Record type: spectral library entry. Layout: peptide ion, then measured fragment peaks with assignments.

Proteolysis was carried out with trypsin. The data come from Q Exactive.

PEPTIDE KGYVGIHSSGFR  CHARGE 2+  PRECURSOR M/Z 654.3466
101.07[6%];110.07[20%] <imm H>;120.08[13%] <imm F>;129.10[44%];136.08[14%] <imm Y>;141.10[5%];147.11[7%];157.13[4%];158.09[6%] <y1-NH3>;169.10[6%] <b2-NH3>;
175.12[20%] <y1>;186.12[7%] <b2>;189.13[7%];221.09[4%] <internal-GY>;226.15[8%];239.09[4%];257.12[4%];331.18[8%] <b3-H2O>;345.67[7%] <y6++>;349.19[15%] <b3>;
355.07[6%];356.07[8%];420.26[24%] <a4>;430.72[5%] <y8++>;448.25[8%] <b4>;466.24[6%] <y4>;480.26[7%] <y9++>;553.28[35%] <y5>;590.80[9%];611.33[5%];
618.36[5%] <b6>;629.35[5%];645.34[15%] <precursor-H2O++>;645.83[19%] <precursor-NH3++>;648.37[6%];690.33[61%] <y6>;803.41[15%] <y7>;842.42[8%] <y8-H2O>;860.44[100%] <y8>;959.49[36%] <y9>;
1122.57[8%] <y10>;1123.55[14%];1179.59[38%] <y11>
Estimated probability: 0.99